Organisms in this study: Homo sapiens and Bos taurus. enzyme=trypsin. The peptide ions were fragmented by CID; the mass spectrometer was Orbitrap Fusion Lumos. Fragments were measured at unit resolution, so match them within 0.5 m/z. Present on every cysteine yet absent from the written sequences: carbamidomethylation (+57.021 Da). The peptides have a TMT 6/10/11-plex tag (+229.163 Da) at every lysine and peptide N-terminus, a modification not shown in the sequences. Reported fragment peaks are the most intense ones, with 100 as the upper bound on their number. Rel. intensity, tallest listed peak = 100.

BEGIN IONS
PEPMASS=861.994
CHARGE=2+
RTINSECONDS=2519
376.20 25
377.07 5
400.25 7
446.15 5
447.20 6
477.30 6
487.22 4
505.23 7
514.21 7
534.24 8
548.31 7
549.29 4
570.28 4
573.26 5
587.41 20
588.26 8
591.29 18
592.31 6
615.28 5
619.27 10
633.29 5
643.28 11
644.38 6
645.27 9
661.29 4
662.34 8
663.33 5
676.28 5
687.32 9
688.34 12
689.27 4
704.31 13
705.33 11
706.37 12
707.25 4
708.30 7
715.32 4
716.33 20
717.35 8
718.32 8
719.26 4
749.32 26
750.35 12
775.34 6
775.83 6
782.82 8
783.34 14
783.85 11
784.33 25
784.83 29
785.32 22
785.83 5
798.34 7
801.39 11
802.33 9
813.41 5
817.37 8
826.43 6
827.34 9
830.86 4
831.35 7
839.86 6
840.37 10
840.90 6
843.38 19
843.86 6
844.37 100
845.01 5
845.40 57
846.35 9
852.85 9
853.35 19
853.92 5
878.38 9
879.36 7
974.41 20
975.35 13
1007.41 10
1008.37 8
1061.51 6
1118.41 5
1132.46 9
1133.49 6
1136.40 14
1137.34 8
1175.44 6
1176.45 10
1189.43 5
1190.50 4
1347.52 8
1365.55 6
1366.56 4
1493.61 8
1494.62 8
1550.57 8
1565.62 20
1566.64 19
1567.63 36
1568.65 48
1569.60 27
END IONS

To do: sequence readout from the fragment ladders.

Precursor m/z 861.994 at 2+ works out to 1721.973 Da neutral mass.

From the C-terminus, the y series, with water plus one proton (19.018) as its origin:
y1 376.20: +357.18 = K(+229.16)
y2 477.30: +101.10 = T
y3 534.24: +56.94 = G
y4 591.29: +57.05 = G
y5 662.34: +71.05 = A
y6 749.32: +86.98 = S
y7 878.38: +129.06 = E
y8 1007.41: +129.03 = E
y9 1136.40: +128.99 = E
Gap between the last y ion and the whole peptide (MH+): 586.58 = K(+229.16) with the terminal +229.16

b series, read from the N-terminus, starting from a proton (1.007):
b1 587.41: +586.40 = K(+229.16) with the terminal +229.16
b2 716.33: +128.92 = E
b4 974.41: +258.08 = tentatively E + E
b5 1061.51: +87.10 = S
b6 1132.46: +70.95 = A
b7 1189.43: +56.97 = G
b9 1347.52: +158.09 = possibly A + S, or G + T (order not shown)
Gap between the last b ion and the whole peptide (MH+, less water): 357.45 = K(+229.16)

KEEESAGGTK is the matched peptide, and its calculated mass is 1721.977 Da.

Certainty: 99%
Annotated peaks:
376.20 → y1
377.07 → y1 iso1
477.30 → y2
534.24 → y3
573.26 → y4-H2O
587.41 → b1
588.26 → b1 iso1
591.29 → y4
592.31 → y4 iso1
645.27 → y5-NH3
662.34 → y5
688.34 → a2
716.33 → b2
717.35 → b2 iso1
749.32 → y6
750.35 → y6 iso1
817.37 → a3
827.34 → b3-H2O
852.85 → parent-H2O 2+
878.38 → y7
974.41 → b4
975.35 → b4 iso1
1007.41 → y8
1008.37 → y8 iso1
1061.51 → b5
1118.41 → y9-H2O
1132.46 → b6
1133.49 → b6 iso1
1136.40 → y9
1137.34 → y9 iso1
1189.43 → b7
1190.50 → b7 iso1
1347.52 → b9